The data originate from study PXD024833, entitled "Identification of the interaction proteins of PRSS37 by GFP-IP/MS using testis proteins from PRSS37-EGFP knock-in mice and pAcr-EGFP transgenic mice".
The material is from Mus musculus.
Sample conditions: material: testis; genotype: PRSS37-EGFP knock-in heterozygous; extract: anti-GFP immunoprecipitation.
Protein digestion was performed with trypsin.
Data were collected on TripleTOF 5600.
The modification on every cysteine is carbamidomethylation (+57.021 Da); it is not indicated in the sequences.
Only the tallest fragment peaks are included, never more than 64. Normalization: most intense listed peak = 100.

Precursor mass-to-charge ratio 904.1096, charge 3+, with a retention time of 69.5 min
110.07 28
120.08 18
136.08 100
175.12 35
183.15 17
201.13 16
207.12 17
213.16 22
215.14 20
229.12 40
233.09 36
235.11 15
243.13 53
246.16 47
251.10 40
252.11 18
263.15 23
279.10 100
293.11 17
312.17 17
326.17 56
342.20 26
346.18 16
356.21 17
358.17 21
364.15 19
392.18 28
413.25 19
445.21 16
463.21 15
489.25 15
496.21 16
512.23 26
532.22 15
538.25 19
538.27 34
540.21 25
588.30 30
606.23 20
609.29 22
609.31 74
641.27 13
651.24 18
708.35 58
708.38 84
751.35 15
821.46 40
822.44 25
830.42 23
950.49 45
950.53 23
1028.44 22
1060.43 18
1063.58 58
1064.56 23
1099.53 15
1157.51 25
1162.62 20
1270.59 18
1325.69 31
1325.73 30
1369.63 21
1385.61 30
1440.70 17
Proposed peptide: YDLEGGSSNHPLDYVLEIVAYEAR [secure]
Formula: C121H180N30O41
Theoretical neutral mass: 2709.2922 Da
Matched intensity: 59%
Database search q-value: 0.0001
Protein's organism: Mus musculus
Order not fixed by the main ion series: Y1-D2, E4-H10, Y14-V15, Y21-E22
Peaks accounted for:
  175.12 y1
  246.16 y2
  538.27 y4
  609.31 y5
  708.38 y6
  821.46 y7
  950.49 y8
  1063.58 y9
  1325.73 y11
  279.10 b2
  392.18 b3
  1060.43 b10
  1157.51 b11
  1270.59 b12
  1385.61 b13
  358.17 y3-NH3
  346.18 y6-NH3 2+
  251.10 a2
  213.16 internal VL
  229.12 internal DL
  252.11 internal NH
  326.17 internal PLD
  342.20 internal VLE
  364.15 internal AYE
  413.25 internal EIVA
  588.30 internal PLDYV
  110.07 imm. H
  136.08 imm. Y